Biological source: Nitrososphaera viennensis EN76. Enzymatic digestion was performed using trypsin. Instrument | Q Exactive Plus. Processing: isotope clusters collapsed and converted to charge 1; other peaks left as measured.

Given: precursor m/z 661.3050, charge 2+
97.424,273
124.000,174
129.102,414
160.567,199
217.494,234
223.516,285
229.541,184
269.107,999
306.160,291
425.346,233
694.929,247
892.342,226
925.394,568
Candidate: MHKFDELDMR
Confidence in the match: 90%
Modified residues: none
Formula: C56H88N16O17S2
Precursor error: -0.0 ppm
Share of listed intensity explained: 43%
Backbone bonds with an ion: 3 of 9
Source protein: Putative transcriptional regulator, AsnC family (NVIE_029960, A0A060HP53)
Protein positions: 1-10
Order not shown by the fragments: M1-H2, F4-D8, M9-R10
Annotation:
269.107 → b2
925.394 → y7
306.160 → y2